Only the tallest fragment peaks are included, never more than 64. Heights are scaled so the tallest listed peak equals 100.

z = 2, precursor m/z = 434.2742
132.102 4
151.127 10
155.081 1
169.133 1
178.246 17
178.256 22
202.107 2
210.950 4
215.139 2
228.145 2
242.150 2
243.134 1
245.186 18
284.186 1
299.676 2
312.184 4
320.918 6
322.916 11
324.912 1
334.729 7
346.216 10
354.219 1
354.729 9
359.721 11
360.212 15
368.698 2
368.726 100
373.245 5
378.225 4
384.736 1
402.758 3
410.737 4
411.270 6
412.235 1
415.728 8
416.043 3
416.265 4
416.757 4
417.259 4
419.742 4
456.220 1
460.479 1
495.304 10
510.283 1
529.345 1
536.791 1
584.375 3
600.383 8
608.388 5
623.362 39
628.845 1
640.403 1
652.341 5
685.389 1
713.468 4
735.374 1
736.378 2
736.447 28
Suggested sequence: GPLARAGLL
How sure: very likely
PTMs: none
Calculated mass: 866.5338 Da
Bond coverage: 6 of 8
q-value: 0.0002
Taxon: Homo sapiens
Observed mass: 866.534 Da
Matched peaks:
- y1, 132.102
- y2, 245.186
- y4, 373.245
- y5, 529.345
- y6, 600.383
- y7, 713.468
- b2, 155.081
- b5, 495.304
- b7, 623.362
- b7++, 312.184
- b8, 736.447
- b8++, 368.726
- b8-H2O++, 359.721
- b8-NH3++, 360.212
- int(AR), 228.145
- int(AGL), 242.150

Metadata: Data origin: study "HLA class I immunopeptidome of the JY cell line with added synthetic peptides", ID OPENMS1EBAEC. The sample was obtained from Homo sapiens. Sample details: strain: JY cell line. Peptides analyzed as is, no protease digest. For these spectra the fragmentation method was CID.